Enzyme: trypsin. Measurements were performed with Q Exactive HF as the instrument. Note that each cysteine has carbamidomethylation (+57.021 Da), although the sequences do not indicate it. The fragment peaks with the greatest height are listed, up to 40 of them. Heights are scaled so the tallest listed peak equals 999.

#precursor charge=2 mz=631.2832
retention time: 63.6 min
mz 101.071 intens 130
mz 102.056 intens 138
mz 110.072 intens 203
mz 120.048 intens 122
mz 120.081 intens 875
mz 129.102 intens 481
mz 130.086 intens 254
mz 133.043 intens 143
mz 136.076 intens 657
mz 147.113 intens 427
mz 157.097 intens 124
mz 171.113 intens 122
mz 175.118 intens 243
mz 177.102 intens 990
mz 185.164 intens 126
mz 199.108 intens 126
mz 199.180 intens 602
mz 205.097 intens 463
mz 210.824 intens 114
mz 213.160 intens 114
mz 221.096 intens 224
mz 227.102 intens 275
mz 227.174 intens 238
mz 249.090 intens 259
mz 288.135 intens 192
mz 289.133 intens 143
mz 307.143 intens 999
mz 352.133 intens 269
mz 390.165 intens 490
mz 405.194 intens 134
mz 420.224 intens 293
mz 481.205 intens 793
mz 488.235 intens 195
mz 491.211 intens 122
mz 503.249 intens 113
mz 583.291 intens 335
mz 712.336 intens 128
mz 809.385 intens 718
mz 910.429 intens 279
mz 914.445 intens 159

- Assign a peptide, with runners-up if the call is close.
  {"GFM[Oxidation]TPEYICK": 0.99}

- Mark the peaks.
    147.113 y1
  307.143 y2
  420.224 y3
  583.291 y4
  712.336 y5
  809.385 y6
  405.194 y6^2+
  910.429 y7
  205.097 b2
  352.133 b3
  129.102 y1-H2O
  130.086 y1-NH3
  289.133 y2-H2O
  288.135 b3-CH4SO
  177.102 a2
  171.113 internal TP-CO
  199.108 internal TP
  221.096 internal M[Oxidation]T-CO
  227.102 internal PE
  249.090 internal M[Oxidation]T
  390.165 internal PEY
  491.211 internal TPEY
  503.249 internal PEYI
  102.056 immonium E
  120.081 immonium F
  133.043 immonium C(cam)
  136.076 immonium Y

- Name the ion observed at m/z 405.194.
  m/z 405.194 is identified as y6^2+, representing the last 6 residues (PEYICK), charge 2+.